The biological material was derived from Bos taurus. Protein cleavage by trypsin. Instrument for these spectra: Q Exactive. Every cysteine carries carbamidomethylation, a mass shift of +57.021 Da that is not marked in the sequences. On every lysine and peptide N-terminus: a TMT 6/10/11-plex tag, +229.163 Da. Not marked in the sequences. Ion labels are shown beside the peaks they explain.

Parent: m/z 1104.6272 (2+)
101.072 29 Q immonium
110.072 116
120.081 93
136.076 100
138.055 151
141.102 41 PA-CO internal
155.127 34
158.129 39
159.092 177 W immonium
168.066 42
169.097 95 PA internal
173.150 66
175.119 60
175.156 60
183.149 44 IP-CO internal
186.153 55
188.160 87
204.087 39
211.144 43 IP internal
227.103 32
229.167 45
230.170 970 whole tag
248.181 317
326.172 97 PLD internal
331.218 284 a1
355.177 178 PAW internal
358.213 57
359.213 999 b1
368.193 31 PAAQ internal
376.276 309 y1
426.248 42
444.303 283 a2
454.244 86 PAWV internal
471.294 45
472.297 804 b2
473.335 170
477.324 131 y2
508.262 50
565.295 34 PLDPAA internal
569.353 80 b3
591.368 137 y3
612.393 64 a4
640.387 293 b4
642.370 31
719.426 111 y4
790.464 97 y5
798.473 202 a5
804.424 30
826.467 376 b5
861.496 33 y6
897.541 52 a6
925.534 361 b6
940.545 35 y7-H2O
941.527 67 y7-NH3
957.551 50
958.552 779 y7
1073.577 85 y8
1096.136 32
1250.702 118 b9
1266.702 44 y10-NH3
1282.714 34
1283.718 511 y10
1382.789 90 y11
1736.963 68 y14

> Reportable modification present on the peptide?
No modification to report.

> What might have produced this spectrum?
EIPAWVPLDPAAQNTK (secure)

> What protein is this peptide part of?
Zinc-alpha-2-glycoprotein (AZGP1, Q3ZCH5), residues 147 to 162.

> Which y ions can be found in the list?
y1, y2, y3, y4, y5, y6, y7, y8, y10, y11 and y14.

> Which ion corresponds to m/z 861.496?
m/z 861.496: y6, the last 6 residues (AAQNTK), charge 1+.

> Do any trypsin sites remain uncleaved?
The peptide contains none.